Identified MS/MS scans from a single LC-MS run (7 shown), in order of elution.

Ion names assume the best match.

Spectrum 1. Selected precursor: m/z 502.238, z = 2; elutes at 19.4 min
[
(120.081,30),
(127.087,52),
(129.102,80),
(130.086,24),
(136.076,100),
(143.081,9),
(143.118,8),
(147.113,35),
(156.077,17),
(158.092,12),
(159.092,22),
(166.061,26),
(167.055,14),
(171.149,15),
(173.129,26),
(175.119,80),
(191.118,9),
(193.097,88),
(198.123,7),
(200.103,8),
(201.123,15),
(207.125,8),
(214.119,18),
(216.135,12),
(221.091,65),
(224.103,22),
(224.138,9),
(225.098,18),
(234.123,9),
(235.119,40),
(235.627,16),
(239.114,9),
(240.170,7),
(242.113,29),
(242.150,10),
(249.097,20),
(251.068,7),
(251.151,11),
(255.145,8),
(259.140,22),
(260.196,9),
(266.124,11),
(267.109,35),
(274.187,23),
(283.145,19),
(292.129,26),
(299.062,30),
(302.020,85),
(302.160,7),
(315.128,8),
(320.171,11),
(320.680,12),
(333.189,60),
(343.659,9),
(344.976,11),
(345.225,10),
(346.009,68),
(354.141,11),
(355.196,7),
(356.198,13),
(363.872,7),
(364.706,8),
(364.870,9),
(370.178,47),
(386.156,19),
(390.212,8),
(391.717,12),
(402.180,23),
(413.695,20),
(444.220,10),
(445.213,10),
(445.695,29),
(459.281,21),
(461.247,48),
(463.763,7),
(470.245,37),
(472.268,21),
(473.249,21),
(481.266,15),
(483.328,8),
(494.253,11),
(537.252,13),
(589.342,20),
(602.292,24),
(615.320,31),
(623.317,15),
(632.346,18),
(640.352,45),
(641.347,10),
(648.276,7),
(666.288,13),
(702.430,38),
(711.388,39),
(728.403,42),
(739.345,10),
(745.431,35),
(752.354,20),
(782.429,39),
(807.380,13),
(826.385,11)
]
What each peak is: {"y1 +K": 147.113, "y2 +W": 333.189, "y3 +G": 390.212, "y4 +M[Oxidation]": 537.252, "y5 +E": 666.288, "y6++ +H": 402.180, "y7++ +S": 445.695, "b2 +LS": 201.123, "y1-H2O": 129.102, "y1-NH3": 130.086, "y4-CH4SO": 473.249, "y5-CH4SO": 602.292, "y5-H2O": 648.276, "y6-CH4SO++": 370.178, "y7-CH4SO": 826.385, "y7-CH4SO++": 413.695, "b3-H2O": 320.171, "a2": 173.129, "imm. W": 159.092}
Interpretation: LSHEM[Oxidation]GWK
Chance of being right: 0.90
Elemental formula: C44H66N12O13S; Share of listed intensity explained: 21%; Cleavages seen: 7 of 7; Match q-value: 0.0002; From protein: Ribosomal protein L13Ae (PTSG_08719, F2UKH5); Organism: Salpingoeca rosetta; Precursor neutral mass: 1002.461 Da; Order not fixed by the main ion series: none

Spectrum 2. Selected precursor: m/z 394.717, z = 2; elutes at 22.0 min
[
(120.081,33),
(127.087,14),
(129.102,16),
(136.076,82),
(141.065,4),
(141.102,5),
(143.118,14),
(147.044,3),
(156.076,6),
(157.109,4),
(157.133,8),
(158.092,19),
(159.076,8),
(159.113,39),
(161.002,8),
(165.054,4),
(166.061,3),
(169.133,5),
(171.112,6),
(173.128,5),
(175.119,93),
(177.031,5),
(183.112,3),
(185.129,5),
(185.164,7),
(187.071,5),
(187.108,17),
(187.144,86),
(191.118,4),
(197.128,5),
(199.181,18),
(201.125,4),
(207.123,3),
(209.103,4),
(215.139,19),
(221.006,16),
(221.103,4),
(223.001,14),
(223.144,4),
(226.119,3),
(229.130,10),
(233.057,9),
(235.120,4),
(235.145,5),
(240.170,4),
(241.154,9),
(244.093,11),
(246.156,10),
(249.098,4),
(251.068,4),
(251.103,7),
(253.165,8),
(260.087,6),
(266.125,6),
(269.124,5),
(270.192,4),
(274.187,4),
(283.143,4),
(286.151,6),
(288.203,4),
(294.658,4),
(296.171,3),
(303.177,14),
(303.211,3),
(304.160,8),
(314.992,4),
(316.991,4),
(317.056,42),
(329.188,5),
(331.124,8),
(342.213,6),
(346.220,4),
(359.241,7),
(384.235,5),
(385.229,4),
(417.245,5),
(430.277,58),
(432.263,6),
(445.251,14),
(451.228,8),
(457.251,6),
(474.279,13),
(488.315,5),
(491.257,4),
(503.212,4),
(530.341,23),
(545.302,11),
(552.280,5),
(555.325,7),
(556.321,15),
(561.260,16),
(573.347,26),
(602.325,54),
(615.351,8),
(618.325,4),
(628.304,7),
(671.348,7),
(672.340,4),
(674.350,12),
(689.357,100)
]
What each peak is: {"y1 +R": 175.119, "y2 +A": 246.156, "y3 +L": 359.241, "y4 +A": 430.277, "y5 +D": 545.302, "y6 +G": 602.325, "y7 +S": 689.357, "b2 +VS": 187.108, "y1-H2O": 157.109, "y1-NH3": 158.092, "y2-NH3": 229.130, "y3-NH3": 342.213, "y7-H2O": 671.348, "b3-H2O": 226.119, "a2": 159.113, "internal GDA": 244.093, "internal SGD": 260.087, "internal SGDA": 331.124}
Interpretation: VSGDALAR
Chance of being right: 0.99
Elemental formula: C32H57N11O12; Share of listed intensity explained: 36%; Cleavages seen: 7 of 7; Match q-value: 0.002; From protein: PCI domain-containing protein (PTSG_12378, F2UDD9); Organism: Salpingoeca rosetta; Precursor neutral mass: 787.419 Da; Order not fixed by the main ion series: none

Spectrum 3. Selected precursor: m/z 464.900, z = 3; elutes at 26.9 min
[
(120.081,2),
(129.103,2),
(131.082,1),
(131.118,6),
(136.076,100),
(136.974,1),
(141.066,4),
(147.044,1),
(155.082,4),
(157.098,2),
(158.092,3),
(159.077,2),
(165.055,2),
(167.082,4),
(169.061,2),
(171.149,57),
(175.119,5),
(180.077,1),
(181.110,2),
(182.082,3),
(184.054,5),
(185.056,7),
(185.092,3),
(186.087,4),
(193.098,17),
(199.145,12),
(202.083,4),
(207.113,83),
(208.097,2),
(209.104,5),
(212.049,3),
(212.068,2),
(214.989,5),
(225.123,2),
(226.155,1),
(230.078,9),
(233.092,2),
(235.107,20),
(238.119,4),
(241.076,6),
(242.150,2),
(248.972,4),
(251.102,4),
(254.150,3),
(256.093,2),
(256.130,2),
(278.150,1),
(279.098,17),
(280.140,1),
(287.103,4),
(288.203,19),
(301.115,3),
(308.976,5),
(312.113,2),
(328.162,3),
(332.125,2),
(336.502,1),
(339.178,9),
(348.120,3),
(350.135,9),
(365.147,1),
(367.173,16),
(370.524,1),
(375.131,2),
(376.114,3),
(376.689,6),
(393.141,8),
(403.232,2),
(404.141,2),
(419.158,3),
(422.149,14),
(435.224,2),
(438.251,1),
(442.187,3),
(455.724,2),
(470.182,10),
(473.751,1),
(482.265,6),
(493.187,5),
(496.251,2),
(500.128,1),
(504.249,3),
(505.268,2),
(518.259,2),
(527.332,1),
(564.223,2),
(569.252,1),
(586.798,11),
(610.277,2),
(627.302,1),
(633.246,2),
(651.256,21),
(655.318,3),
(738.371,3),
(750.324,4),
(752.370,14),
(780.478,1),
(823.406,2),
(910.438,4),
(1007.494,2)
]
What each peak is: {"y1 +R": 175.119, "y2 +L": 288.203, "y3 +D": 403.232, "y4 +D": 518.259, "y5 +H": 655.318, "y5++": 328.162, "y6 +P": 752.370, "y6++": 376.689, "y7 +A": 823.406, "y8 +S": 910.438, "y8++": 455.724, "y9 +P": 1007.494, "y9++": 504.249, "b2 +IQ": 242.150, "y1-NH3": 158.092, "b2-NH3": 225.123}
Interpretation: IQGSPSAPHDDLR
Chance of being right: 0.90
Elemental formula: C58H93N19O21; Share of listed intensity explained: 11%; Cleavages seen: 10 of 12; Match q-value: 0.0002; From protein: non-specific protein-tyrosine kinase (PTSG_04679, F2U842); Organism: Salpingoeca rosetta; Precursor neutral mass: 1391.678 Da; Order not fixed by the main ion series: I1-Q2, G3-S4

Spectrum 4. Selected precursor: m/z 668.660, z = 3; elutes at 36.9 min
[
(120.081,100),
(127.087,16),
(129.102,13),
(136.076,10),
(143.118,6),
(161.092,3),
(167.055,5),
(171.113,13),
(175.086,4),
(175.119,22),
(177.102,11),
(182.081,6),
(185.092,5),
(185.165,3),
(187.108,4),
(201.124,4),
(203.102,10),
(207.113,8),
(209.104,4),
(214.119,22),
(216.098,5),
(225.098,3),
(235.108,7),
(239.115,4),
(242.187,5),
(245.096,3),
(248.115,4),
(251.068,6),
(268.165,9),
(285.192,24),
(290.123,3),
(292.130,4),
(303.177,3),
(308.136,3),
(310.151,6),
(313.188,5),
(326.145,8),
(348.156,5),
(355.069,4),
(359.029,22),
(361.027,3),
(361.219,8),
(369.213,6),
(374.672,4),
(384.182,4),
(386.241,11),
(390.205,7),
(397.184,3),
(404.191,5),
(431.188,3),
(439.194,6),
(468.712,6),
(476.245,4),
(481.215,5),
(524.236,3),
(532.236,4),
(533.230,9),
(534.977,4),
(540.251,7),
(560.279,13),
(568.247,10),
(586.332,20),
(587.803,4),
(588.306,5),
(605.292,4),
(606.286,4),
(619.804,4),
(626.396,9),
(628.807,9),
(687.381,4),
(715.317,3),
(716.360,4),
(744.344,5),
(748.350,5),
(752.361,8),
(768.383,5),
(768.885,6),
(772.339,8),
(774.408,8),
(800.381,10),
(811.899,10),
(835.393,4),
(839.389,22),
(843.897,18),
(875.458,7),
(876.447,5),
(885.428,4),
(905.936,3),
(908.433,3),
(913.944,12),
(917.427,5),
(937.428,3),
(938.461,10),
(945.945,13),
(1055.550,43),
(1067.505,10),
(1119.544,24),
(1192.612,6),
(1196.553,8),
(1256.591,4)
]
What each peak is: {"y1 +R": 175.119, "y2 +Q": 303.177, "y3 +S": 390.205, "y5 +PV": 586.332, "y6 +T": 687.381, "y7 +S": 774.408, "y8 +T": 875.458, "y10 +PM[Oxidation]": 1119.544, "y10++": 560.279, "y11 +H": 1256.591, "y11++": 628.807, "y14++ +SQQ": 800.381, "y15++ +S": 843.897, "y16++ +F": 917.427, "y17++ +G": 945.945, "b2 +LG": 171.113, "b7": 748.350, "b8 +H": 885.428, "y10-CH4SO": 1055.550, "y11-CH4SO": 1192.612, "y11-H2O++": 619.804, "y14-CH4SO++": 768.383, "y15-CH4SO++": 811.899, "y15-NH3++": 835.393, "y16-H2O++": 908.433, "y17-CH4SO++": 913.944, "y17-NH3++": 937.428, "a2": 143.118, "internal GFS": 292.130, "internal SSQQ": 431.188, "internal SQQH": 481.215, "imm. F": 120.081, "y14-CH4SO++ iso1": 768.885}
Interpretation: LGFSSQQHPM[Oxidation]TSTPVSQR
Chance of being right: 0.99
Elemental formula: C84H134N26O29S; Share of listed intensity explained: 46%; Cleavages seen: 13 of 17; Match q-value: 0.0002; From protein: Uncharacterized protein (PTSG_12550, F2UEC5); Organism: Salpingoeca rosetta; Precursor neutral mass: 2002.958 Da; Order not fixed by the main ion series: S5-Q7, P9-M10, P14-V15
Apparently also in the isolation window: STHASVSHEEVSFEDVSR/3 at m/z 668.31, with b3 326.145, y3 361.219, b4 397.184, y4 476.245, y5 605.292, y6 752.361, y7 839.389, y8 938.461, y9 1067.505

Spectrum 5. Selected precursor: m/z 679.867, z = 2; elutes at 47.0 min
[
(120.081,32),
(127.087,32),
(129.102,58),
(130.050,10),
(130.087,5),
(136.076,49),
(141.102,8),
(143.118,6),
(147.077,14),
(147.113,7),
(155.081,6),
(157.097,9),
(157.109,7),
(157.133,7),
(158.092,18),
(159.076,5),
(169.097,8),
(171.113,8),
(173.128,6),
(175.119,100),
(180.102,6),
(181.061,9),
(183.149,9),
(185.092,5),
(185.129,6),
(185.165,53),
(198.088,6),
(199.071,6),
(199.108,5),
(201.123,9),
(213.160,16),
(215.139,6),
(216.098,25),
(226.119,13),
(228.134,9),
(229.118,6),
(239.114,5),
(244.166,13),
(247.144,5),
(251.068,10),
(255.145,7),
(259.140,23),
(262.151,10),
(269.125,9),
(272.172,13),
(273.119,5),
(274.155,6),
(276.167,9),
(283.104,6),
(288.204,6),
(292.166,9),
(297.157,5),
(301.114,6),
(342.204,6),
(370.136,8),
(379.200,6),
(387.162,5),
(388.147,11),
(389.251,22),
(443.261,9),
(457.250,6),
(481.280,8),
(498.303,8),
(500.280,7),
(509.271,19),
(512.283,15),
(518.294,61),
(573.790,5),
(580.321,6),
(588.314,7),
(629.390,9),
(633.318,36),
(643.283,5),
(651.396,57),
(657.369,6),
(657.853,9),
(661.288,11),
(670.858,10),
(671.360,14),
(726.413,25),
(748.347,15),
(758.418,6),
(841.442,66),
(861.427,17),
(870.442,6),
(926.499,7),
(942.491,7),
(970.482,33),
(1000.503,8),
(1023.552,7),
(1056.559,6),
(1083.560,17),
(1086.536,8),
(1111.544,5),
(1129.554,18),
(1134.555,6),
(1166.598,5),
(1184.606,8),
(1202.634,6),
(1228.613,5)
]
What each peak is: {"y1 +R": 175.119, "y2 +T": 276.167, "y3 +L": 389.251, "y4 +E": 518.294, "y5 +D": 633.318, "y6 +D": 748.347, "y7 +L": 861.427, "y8++ +R": 509.271, "y9++ +E": 573.790, "b2 +LV": 213.160, "b3 +E": 342.204, "b4 +R": 498.303, "b6 +LD": 726.413, "b7 +D": 841.442, "b8 +E": 970.482, "b9 +L": 1083.560, "b10 +T": 1184.606, "y1-H2O": 157.109, "y1-NH3": 158.092, "y2-NH3": 259.140, "y4-H2O": 500.280, "y8-NH3": 1000.503, "y9-NH3": 1129.554, "y10-NH3": 1228.613, "b4-NH3": 481.280, "b10-H2O": 1166.598, "a2": 185.165, "a8": 942.491, "p-H2O++": 670.858, "p-NH3++": 671.360, "internal VE-CO": 201.123, "internal LT": 215.139, "internal VE": 229.118}
Interpretation: LVERLDDELTR
Chance of being right: 0.99
Elemental formula: C57H99N17O21; Share of listed intensity explained: 48%; Cleavages seen: 9 of 10; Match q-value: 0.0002; From protein: PCI domain-containing protein (PTSG_08410, F2UJL6); Organism: Salpingoeca rosetta; Precursor neutral mass: 1357.719 Da; Order not fixed by the main ion series: L1-V2

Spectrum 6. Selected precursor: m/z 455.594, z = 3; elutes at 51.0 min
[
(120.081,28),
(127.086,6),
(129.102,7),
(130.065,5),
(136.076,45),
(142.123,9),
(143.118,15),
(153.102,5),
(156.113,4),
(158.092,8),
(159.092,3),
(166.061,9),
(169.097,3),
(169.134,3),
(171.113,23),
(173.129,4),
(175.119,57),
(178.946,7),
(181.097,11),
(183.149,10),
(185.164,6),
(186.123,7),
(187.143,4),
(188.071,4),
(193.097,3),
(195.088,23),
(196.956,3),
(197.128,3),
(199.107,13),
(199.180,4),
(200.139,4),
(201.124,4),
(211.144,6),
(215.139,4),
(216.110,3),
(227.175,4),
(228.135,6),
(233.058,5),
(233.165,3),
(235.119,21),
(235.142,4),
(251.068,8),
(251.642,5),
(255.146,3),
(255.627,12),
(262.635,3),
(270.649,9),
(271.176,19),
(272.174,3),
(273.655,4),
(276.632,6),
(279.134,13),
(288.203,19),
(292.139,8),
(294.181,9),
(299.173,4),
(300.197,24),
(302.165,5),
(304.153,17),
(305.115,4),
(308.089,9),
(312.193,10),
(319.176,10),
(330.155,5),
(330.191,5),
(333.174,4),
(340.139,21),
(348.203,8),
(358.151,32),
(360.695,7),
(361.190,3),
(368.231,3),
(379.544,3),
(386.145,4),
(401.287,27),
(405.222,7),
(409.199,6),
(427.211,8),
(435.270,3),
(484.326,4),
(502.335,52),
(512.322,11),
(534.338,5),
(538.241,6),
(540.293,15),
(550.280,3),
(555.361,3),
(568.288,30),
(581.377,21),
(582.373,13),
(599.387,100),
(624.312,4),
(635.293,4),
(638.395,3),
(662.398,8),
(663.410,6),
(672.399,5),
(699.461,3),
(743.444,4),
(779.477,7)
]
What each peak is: {"y1 +R": 175.119, "y2 +I": 288.203, "y3 +I": 401.287, "y4 +T": 502.335, "y5 +P": 599.387, "y5++": 300.197, "b2 +LP": 211.144, "b3 +H": 348.203, "b4 +G": 405.222, "b5 +Y": 568.288, "b6++ +P": 333.174, "y1-NH3": 158.092, "y2-NH3": 271.176, "y4-H2O": 484.326, "y5-H2O": 581.377, "y7-H2O": 779.477, "b3-H2O": 330.191, "b5-H2O": 550.280, "a2": 183.149, "a5": 540.293, "internal PT-CO": 171.113, "internal PT-H2O": 181.097, "internal TI-CO": 187.143, "internal HG": 195.088, "internal TI-H2O": 197.128, "internal PT": 199.107, "internal II-CO": 199.180, "internal TI": 215.139, "internal II": 227.175, "internal PH": 235.119, "internal PHG": 292.139, "internal PTI-H2O": 294.181, "internal PTI": 312.193, "internal HGY": 358.151, "imm. Y": 136.076}
Interpretation: LPHGYPTPTIIR
Chance of being right: 0.99
Elemental formula: C64H101N17O16; Share of listed intensity explained: 61%; Cleavages seen: 10 of 11; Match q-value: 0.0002; From protein: Adrenodoxin reductase (PTSG_00696, F2TX79); Organism: Salpingoeca rosetta; Precursor neutral mass: 1363.760 Da; Order not fixed by the main ion series: L1-P2

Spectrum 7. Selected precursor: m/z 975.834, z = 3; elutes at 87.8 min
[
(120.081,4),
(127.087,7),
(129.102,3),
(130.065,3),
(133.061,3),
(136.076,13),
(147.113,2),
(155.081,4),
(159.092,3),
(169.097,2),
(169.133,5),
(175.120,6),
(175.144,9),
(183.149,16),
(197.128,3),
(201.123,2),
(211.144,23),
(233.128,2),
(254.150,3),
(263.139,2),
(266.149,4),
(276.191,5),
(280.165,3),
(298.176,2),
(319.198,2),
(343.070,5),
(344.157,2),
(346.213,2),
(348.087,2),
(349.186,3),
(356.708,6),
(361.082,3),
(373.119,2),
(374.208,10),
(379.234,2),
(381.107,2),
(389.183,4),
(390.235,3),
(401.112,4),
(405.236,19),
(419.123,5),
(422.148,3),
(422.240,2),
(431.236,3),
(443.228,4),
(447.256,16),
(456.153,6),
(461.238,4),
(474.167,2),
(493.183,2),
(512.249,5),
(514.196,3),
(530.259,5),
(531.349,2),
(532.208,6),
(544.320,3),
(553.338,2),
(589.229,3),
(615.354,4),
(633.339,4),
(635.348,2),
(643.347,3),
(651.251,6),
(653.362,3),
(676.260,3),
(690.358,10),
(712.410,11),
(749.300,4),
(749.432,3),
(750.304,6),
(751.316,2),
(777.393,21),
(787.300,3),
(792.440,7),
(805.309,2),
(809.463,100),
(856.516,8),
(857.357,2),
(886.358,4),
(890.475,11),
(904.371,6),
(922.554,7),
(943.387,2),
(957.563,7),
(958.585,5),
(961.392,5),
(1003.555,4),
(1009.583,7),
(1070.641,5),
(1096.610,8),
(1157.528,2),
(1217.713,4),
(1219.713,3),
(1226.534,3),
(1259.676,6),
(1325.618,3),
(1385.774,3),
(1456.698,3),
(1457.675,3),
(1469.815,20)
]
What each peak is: {"y1 +R": 175.120, "y3 +QQ": 431.236, "y4 +L": 544.320, "y5 +A": 615.354, "y6 +P": 712.410, "y6++": 356.708, "y7 +P": 809.463, "y7++": 405.236, "y8 +L": 922.554, "y9 +S": 1009.583, "y10 +S": 1096.610, "y11 +Y": 1259.676, "y13 +PL": 1469.815, "b3 +ECD": 348.087, "b4 +A": 419.123, "b5 +L": 532.208, "b6 +G": 589.229, "b7 +S": 676.260, "b8 +E": 805.309, "b9 +V": 904.371, "b10 +G": 961.392, "b15": 1456.698, "y7-NH3": 792.440, "b4-H2O": 401.112, "b5-H2O": 514.196, "b8-H2O": 787.300, "b9-H2O": 886.358, "b10-H2O": 943.387, "b13-H2O": 1226.534, "internal GP-CO": 127.087, "internal GP": 155.081, "internal PA": 169.097, "internal PV-CO": 169.133, "internal IP-CO": 183.149, "internal PV": 197.128, "internal SL": 201.123, "internal IP": 211.144, "internal VGP": 254.150, "internal PPA": 266.149, "internal SLP-H2O": 280.165, "internal SLP": 298.176, "internal PLY": 374.208, "internal LPPA": 379.234, "internal PLYS": 461.238, "internal PPALQQ": 635.348, "imm. Y": 136.076}
Interpretation: ECDALGSEVGPVSVIPLYSSLPPALQQR
Chance of being right: 0.90
From protein: RNA helicase (PTSG_12843, F2UN04); Organism: Salpingoeca rosetta; Precursor neutral mass: 2924.480 Da

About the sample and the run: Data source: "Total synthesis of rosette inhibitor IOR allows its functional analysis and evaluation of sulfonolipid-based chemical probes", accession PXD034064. The study examines the function and protein binding partners of the bacterial sulfonolipid IOR-1A, an inhibitor of rosette formation in the choanoflagellate Salpingoeca rosetta. Synthetic photoaffinity IOR probes were applied to live cells or lysates of S. rosetta and of the bacteria Algoriphagus machipongonensis and Echinicola pacifica. After UV crosslinking, probe-bound proteins were enriched and identified by chemical proteomics. Peptides were generated by digestion with trypsin.